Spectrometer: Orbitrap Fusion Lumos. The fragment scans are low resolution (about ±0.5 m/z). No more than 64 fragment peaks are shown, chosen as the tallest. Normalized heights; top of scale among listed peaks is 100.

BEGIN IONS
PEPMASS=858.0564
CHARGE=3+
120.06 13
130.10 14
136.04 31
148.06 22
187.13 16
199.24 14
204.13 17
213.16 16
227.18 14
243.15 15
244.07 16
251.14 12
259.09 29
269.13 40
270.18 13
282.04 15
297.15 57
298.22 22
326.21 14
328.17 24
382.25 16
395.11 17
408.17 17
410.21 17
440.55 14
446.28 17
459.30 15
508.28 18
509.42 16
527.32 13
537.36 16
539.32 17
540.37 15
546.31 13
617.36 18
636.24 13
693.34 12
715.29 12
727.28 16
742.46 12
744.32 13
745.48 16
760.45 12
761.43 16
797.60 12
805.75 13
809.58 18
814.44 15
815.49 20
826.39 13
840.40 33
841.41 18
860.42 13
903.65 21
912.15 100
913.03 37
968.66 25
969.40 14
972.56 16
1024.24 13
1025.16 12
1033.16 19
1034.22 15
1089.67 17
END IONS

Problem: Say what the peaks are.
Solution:
  459.30 y3 +HFR
  546.31 y4 +S
  617.36 y5 +A
  745.48 y6 +Q
  972.56 y8 +LN
  805.75 y13++
  912.15 y15++ +PD
  968.66 y16++ +L
  1033.16 y17++ +E
  1089.67 y18++ +I
  282.04 b2 +NS[+79.9663]
  395.11 b3 +L
  508.28 b4 +I
  744.32 b12++
  297.15 b3-H3PO4
  120.06 imm(F)
  136.04 imm(Y)

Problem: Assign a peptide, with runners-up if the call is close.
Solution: NS[+79.9663]LIELPDDYSC[+57.0215]LLNQASHFR
Chance of being right: 99%

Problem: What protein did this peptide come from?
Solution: E3 ubiquitin-protein ligase UBR1 (UBR1, Q8IWV7), residues 1592 to 1612.